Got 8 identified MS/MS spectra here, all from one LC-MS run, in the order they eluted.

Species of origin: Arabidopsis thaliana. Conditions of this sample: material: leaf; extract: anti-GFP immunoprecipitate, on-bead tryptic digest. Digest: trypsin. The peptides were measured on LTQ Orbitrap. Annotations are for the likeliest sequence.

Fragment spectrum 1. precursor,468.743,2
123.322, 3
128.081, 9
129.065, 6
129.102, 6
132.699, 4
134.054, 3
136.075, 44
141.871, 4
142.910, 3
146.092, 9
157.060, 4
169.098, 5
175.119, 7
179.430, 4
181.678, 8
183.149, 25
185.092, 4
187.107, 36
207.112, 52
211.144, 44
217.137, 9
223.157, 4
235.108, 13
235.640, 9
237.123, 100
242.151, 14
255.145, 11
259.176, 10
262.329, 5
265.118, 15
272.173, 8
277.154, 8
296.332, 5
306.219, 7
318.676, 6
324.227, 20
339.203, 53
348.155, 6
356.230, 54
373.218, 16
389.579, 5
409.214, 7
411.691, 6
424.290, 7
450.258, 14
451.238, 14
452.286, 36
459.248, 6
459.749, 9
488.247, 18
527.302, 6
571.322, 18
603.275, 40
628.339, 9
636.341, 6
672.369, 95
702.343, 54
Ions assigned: 175.12: y1; 272.17: y2; 373.22: y3; 235.64: y4(2+); 571.32: y5; 672.37: y6; 265.12: b2; 255.15: y2-NH3; 409.21: y7-H2O(2+); 348.16: b3-H2O; 237.12: a2; 136.08: Imm-Y
Candidate sequences:
- TYTTPTPR, probability 99%
Theoretical neutral mass: 935.4712 Da

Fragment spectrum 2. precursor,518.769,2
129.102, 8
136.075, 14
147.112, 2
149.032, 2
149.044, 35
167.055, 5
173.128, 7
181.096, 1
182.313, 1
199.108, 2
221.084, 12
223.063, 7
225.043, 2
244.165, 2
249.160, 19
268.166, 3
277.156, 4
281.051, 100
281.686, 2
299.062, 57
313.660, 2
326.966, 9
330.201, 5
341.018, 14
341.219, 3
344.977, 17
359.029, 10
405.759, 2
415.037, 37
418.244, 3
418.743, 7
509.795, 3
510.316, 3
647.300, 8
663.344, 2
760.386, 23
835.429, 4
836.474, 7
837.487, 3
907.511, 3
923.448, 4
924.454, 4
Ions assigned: 147.11: y1; 647.30: y5; 760.39: y6; 923.45: y7; 277.16: b2; 129.10: y1-H2O; 249.16: a2; 136.08: Imm-Y; 924.45: y7 13C
Candidate sequences:
- LYLENQEK, probability 95%
Theoretical neutral mass: 1035.5237 Da

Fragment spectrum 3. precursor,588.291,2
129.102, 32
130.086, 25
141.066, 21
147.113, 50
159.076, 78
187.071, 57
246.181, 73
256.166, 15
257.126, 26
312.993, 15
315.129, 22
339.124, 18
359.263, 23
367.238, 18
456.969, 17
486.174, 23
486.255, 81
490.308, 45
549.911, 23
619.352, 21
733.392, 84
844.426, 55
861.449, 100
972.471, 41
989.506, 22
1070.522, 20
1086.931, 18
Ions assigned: 147.11: y1; 246.18: y2; 359.26: y3; 490.31: y4; 619.35: y5; 733.39: y6; 861.45: y7; 989.51: y8; 187.07: b2; 315.13: b3; 129.10: y1-H2O; 130.09: y1-NH3; 844.43: y7-NH3; 486.26: y8-H2O(2+); 159.08: a2; 257.13: internal QQ
Candidate sequences:
- DAQQNEMIVK, probability 99%
Theoretical neutral mass: 1174.5652 Da

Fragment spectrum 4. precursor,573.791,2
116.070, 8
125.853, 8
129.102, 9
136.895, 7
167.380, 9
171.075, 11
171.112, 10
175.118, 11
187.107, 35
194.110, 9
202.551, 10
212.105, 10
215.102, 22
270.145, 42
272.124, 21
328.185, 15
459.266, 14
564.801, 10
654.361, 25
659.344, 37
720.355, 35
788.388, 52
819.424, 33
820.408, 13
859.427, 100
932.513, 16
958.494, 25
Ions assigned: 175.12: y1; 459.27: y4; 659.34: y6; 788.39: y7; 859.43: y8; 958.49: y9; 171.08: b2-H2O; 270.15: b3-H2O; 171.11: internal VA; 272.12: internal AEA
Candidate sequences:
- STVAEAENAVR, probability 99%
Theoretical neutral mass: 1145.5677 Da

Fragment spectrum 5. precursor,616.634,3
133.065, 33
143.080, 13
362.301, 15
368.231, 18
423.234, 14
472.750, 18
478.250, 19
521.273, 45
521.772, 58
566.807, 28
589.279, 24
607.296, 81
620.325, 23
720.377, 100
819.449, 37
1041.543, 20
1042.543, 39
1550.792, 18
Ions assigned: 478.25: y4; 607.30: y5; 720.38: y6; 819.45: y7; 589.28: y10(2+); 143.08: b2
Candidate sequences:
- AAVAETQNDEVIEETTK, probability 90%
Theoretical neutral mass: 1846.8796 Da

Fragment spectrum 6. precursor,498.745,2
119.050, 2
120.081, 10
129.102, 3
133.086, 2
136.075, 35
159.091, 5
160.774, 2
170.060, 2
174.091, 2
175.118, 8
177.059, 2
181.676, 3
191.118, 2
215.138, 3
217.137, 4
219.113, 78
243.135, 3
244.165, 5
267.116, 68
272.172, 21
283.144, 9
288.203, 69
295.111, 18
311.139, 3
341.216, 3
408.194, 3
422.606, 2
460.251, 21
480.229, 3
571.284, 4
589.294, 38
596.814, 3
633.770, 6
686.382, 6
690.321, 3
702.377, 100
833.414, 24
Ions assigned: 175.12: y1; 288.20: y2; 460.25: y4; 589.29: y5; 702.38: y6; 833.41: y7; 295.11: b2; 408.19: b3; 571.28: y5-H2O; 267.12: a2; 215.14: internal IE-CO; 243.14: internal IE; 136.08: Imm-Y
Candidate sequences:
- YMIEGDLR, probability 99%
Theoretical neutral mass: 995.4746 Da; Taxon: Arabidopsis thaliana

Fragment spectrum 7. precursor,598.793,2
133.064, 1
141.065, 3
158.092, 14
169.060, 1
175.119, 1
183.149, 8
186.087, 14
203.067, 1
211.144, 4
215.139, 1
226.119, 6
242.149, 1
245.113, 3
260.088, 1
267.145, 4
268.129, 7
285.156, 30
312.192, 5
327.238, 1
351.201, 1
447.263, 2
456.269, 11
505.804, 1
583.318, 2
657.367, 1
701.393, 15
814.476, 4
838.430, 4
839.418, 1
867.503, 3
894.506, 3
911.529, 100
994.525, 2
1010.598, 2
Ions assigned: 838.43: y7; 994.53: y9; 203.07: b2; 260.09: b3
Candidate sequences:
- SDGVNTSLFEK, probability 90%
Theoretical neutral mass: 1195.5721 Da
Another precursor seems to contribute: NAVPITPTLNR, charge 2, m/z 598.34; its peaks: 175.12: y1; 186.09: b2; 285.16: b3; 701.39: y6; 814.48: y7; 911.53: y8; 1010.60: y9

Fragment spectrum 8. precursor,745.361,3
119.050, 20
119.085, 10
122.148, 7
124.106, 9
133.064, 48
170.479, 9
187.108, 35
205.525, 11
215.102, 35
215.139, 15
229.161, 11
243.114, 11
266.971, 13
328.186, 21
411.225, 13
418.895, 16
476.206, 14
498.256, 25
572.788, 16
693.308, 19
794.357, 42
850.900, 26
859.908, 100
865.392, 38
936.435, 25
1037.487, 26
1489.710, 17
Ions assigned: 693.31: y6; 794.36: y7; 865.39: y8; 936.44: y9; 1037.49: y10; 859.91: y17(2+); 215.10: b2; 328.19: b3; 850.90: y17-H2O(2+); 411.23: b4-H2O; 498.26: b5-H2O; 187.11: a2; 215.14: internal LT
Candidate sequences:
- DVLTSPPVDSSVTAATSSENEK, probability 90%
Theoretical neutral mass: 2233.0598 Da